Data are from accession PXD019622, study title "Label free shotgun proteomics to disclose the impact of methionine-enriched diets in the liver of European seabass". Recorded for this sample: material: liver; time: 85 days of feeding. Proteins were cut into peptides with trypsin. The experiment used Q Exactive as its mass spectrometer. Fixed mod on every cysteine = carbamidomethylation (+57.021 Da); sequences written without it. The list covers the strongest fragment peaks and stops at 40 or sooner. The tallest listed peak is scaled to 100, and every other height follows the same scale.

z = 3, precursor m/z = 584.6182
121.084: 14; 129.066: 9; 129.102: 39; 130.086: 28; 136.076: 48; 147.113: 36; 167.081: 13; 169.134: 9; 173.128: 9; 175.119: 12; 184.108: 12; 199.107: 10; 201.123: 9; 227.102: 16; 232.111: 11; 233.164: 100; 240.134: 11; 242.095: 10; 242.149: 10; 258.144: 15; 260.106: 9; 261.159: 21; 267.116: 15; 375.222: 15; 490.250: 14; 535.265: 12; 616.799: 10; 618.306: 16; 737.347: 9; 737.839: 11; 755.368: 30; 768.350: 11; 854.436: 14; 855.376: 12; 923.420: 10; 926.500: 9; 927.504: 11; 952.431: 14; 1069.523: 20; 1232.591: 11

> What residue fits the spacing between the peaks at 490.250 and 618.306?
With a residue mass of 128.059, glutamine (Q) matches the gap of 128.056.

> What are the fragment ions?
147.113 y1 +K, 375.222 y3 +VE, 490.250 y4 +D, 618.306 y5 +Q, 755.368 y6 +H, 854.436 y7 +V, 1069.523 y9 +SQ, 535.265 y9++, 1232.591 y10 +Y, 616.799 y10++, 261.159 b2 +FL, 129.102 y1-H2O, 130.086 y1-NH3, 258.144 y2-H2O, 737.347 y6-H2O, 737.839 y12-NH3++, 233.164 a2, 232.111 int. QM-CO, 242.149 int. LQ, 260.106 int. QM, 136.076 Y immonium

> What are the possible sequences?
1) FLQMYSQVHQDVEK - 99%

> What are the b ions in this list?
b2.